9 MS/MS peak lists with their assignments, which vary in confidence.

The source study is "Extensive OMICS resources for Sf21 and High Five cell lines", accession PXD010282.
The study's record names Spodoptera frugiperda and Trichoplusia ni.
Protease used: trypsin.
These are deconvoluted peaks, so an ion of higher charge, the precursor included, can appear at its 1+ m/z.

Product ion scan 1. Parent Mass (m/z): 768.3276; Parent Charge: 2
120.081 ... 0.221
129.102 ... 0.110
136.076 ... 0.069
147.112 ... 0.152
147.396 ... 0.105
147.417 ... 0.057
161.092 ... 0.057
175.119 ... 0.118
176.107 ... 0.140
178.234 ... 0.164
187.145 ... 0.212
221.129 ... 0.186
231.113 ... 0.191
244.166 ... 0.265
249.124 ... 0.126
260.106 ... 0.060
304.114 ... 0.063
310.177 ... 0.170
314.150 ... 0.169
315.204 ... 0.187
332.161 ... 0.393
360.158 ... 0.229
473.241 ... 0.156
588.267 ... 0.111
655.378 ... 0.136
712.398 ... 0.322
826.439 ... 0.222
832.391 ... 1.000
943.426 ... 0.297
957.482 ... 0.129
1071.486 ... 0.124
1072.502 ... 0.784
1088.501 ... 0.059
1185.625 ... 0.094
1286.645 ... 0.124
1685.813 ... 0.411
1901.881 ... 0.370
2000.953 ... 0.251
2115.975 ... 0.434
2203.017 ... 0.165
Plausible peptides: {"NN[+0.9840]SMQQPFDYYK": 0.85, "N[+0.9840]NSMQQPFDYYK": 0.15}
From protein: Ribosomal RNA processing protein 1 homolog (LOC113502729, A0A7E5WHI2)
Protein's organism: Trichoplusia ni
Assigned peaks under the best match: 120.081: imm F; 129.102: y1-H2O; 136.076: imm Y; 147.112: y1; 310.177: y2; 360.158: int PFD; 473.241: y3; 588.267: y4; 832.391: y6; 943.426: y7-NH3; 1071.486: y8-NH3; 1088.501: y8

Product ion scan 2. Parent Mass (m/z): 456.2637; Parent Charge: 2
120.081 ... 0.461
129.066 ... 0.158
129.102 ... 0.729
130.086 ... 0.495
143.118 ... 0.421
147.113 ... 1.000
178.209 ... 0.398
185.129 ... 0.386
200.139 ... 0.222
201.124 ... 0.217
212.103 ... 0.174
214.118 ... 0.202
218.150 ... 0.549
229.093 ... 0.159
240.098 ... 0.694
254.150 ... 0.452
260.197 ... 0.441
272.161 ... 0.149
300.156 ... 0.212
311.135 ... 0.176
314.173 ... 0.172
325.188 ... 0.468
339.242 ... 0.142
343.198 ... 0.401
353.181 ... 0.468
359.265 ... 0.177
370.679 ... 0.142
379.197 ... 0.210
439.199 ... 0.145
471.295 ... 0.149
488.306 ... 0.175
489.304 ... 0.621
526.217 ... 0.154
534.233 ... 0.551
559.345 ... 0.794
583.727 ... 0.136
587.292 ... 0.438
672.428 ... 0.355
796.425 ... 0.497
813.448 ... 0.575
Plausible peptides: {"[-18.0106]-EQLAEVIK": 0.75}
Assigned peaks: 129.102: y1-H2O; 130.086: y1-NH3; 147.113: y1; 212.103: a2; 240.098: b2; 260.197: y2; 300.156: int AEV; 314.173: int LAE; 325.188: a3; 353.181: b3; 359.265: y3; 488.306: y4; 559.345: y5; 672.428: y6

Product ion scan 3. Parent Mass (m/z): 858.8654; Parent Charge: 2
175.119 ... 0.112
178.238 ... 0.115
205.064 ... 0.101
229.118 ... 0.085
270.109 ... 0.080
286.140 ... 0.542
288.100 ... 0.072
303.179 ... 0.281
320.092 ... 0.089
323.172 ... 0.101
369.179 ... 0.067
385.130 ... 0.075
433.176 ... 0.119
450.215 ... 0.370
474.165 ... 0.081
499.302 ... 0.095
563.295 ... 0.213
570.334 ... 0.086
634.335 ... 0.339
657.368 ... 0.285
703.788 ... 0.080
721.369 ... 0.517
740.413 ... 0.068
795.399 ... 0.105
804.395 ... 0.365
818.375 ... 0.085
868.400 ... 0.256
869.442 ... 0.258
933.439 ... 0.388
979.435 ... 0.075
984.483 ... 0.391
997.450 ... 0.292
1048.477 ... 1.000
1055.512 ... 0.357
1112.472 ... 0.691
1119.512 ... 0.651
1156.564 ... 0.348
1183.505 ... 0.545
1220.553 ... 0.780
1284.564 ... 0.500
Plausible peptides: {"LDGM[+15.9949]TADEM[+31.9898]SALMQR": 0.45, "LDGM[+15.9949]TADEMSALM[+31.9898]QR": 0.40}
From protein: Glycine--tRNA ligase (LOC113494610, A0A7E5VKI3)
Protein's organism: Trichoplusia ni
Assigned peaks under the best match: 175.119: y1; 229.118: b2; 286.140: b3; 303.179: y2; 320.092: int DGM[+15.9949]; 369.179: b4-CH4SO; 433.176: b4; 868.400: y7; 979.435: y8-H2O; 997.450: y8; 1112.472: y9; 1183.505: y10; 1284.564: y11

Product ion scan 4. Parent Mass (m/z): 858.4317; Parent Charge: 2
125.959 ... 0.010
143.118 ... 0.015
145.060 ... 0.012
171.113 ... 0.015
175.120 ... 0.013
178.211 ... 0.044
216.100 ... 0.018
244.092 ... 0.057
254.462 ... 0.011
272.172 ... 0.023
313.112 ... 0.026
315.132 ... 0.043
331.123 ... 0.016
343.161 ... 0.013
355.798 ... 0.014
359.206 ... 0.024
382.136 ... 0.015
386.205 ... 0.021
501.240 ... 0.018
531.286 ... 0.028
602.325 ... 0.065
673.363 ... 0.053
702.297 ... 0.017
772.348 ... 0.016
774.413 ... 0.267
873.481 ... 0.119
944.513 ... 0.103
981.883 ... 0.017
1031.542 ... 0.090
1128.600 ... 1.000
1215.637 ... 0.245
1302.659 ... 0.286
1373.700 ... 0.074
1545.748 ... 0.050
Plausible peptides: {"VAN[+0.9840]GASSPSAVTAATASPR": 0.95}
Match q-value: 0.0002
From protein: Uncharacterized protein LOC113493908 (LOC113493908, A0A7E5VHR1)
Protein's organism: Trichoplusia ni
Assigned peaks: 143.118: a2; 171.113: b2; 175.120: y1; 244.092: int AN[+0.9840]G; 272.172: y2; 315.132: int AN[+0.9840]GA; 331.123: int N[+0.9840]GAS; 343.161: b4; 359.206: y3; 501.240: b6; 531.286: y5; 602.325: y6; 673.363: y7; 772.348: b9; 774.413: y8; 873.481: y9; 944.513: y10; 1031.542: y11; 1128.600: y12; 1215.637: y13; 1302.659: y14; 1373.700: y15; 1545.748: y17

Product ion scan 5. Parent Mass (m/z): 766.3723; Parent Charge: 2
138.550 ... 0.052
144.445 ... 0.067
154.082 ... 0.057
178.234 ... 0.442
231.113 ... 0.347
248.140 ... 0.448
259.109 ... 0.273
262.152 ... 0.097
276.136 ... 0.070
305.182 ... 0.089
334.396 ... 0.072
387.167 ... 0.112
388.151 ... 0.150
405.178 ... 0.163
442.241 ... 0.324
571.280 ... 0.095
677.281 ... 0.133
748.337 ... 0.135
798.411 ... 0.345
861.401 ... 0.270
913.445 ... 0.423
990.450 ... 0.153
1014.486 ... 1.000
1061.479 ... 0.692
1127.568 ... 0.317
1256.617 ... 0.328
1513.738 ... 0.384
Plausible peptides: {"QFEITN[+0.9840]NLEHTGK": 0.98}
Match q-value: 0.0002
From protein: Nucleobindin-2 isoform X1 (LOC113493950, A0A7E5VHL9)
Protein's organism: Trichoplusia ni
Assigned peaks: 248.140: a2; 259.109: b2-NH3; 276.136: b2; 305.182: y3; 387.167: b3-H2O; 388.151: b3-NH3; 405.178: b3; 442.241: y4; 571.280: y5; 798.411: y7; 913.445: y8; 1014.486: y9; 1127.568: y10; 1256.617: y11

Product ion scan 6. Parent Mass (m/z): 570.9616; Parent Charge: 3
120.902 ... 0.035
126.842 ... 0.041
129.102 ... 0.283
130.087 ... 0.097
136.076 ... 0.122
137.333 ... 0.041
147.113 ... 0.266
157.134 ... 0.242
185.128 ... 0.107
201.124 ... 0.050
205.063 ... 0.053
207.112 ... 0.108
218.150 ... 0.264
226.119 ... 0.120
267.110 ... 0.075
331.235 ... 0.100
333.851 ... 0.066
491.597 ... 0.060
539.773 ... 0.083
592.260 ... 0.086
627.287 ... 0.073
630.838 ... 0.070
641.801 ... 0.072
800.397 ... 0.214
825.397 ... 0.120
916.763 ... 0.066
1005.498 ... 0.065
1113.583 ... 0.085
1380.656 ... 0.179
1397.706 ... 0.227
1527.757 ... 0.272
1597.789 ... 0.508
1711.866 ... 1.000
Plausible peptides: {"LAEHFEKD[-18.0106]DDVVIAK": 0.25, "LAEHFEKDD[-18.0106]DVVIAK": 0.25, "LAEHFEKDDD[-18.0106]VVIAK": 0.25, "LAEHFE[-18.0106]KDDDVVIAK": 0.15}
From protein: Protein disulfide-isomerase (LOC113501048, A0A7E5WAY7)
Protein's organism: Trichoplusia ni
Assigned peaks under the best match: 129.102: y1-H2O; 130.087: y1-NH3; 147.113: y1; 157.134: a2; 185.128: b2; 201.124: y2-NH3; 218.150: y2; 226.119: b4^2; 267.110: int EH; 331.235: y3; 630.838: y11^2; 1113.583: y10; 1380.656: b12; 1397.706: y12; 1597.789: y14

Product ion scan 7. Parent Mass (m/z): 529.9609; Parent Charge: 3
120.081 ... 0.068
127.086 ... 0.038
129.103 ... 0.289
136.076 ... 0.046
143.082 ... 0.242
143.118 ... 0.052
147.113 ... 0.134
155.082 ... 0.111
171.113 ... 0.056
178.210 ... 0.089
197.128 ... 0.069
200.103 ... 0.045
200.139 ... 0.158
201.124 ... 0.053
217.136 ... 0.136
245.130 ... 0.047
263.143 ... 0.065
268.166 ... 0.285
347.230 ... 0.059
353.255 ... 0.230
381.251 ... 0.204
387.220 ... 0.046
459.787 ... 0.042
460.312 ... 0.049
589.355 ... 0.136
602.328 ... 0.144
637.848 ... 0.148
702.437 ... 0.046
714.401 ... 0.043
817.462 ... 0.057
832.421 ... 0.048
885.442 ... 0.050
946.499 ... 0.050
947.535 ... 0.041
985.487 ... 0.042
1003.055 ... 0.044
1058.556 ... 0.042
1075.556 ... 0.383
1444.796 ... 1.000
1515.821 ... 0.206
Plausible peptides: {"AAGLAKEEDIELSLK as its M+1 isotope": 0.99}
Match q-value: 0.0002
From protein: RNA-binding protein 25 (LOC113492755, A0A7E5VD80)
Protein's organism: Trichoplusia ni
Assigned peaks: 129.103: y1-H2O; 143.082: b2; 143.118: int GL-CO; 147.113: y1; 171.113: int GL; 200.103: b3; 200.139: int AK; 201.124: int LS; 347.230: y3; 460.312: y4; 589.355: y5; 602.328: y10^2; 637.848: y11^2; 702.437: y6; 817.462: y7; 885.442: b9; 946.499: y8; 1075.556: y9; 1444.796: y13; 1515.821: y14

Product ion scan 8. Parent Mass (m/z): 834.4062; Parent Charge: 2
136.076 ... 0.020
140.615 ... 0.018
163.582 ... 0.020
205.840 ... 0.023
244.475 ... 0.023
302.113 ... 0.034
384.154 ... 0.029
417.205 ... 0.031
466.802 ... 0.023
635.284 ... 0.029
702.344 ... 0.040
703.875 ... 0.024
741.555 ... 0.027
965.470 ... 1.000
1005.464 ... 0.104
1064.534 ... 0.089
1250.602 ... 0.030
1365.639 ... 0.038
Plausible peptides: {"TSLDWVPVSEYNTR as its M+1 isotope": 0.90}
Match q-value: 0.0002
From protein: Pericentriolar material 1 protein C-terminal domain-containing protein (LOC113508391, A0A7E5X459)
Protein's organism: Trichoplusia ni
Assigned peaks: 136.076: imm Y; 302.113: int DW; 702.344: b6; 965.470: y8; 1064.534: y9; 1250.602: y10; 1365.639: y11

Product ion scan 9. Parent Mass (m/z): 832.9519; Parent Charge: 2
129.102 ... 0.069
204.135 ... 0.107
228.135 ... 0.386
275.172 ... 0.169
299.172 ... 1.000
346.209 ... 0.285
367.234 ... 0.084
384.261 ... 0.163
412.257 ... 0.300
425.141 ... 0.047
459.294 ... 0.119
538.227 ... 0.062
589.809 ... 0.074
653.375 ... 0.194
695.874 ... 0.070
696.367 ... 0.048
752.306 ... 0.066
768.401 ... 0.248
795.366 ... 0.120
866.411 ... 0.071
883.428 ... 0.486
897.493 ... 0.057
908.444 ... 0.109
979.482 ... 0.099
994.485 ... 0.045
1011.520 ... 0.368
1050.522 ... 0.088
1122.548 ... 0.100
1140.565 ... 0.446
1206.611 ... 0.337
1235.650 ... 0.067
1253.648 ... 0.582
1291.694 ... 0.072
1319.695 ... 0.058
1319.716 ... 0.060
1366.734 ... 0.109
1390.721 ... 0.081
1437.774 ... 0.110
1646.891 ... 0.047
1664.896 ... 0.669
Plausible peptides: {"LNAIIEKN[+0.9840]DGHIAAGK": 0.99}
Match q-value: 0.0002
From protein: glutathione transferase (LOC113497263, A0A7E5VWQ0)
Protein's organism: Trichoplusia ni
Assigned peaks: 129.102: y1-H2O; 204.135: y2; 228.135: b2; 275.172: y3; 299.172: b3; 346.209: y4; 384.261: a4; 412.257: b4; 425.141: int N[+0.9840]DGH; 459.294: y5; 653.375: y7; 695.874: b13^2; 768.401: y8; 883.428: y9; 1011.520: y10; 1122.548: y11-H2O; 1140.565: y11; 1206.611: b11; 1235.650: y12-H2O; 1253.648: y12; 1291.694: a12; 1319.695: b12; 1366.734: y13; 1437.774: y14; 1664.896: precursor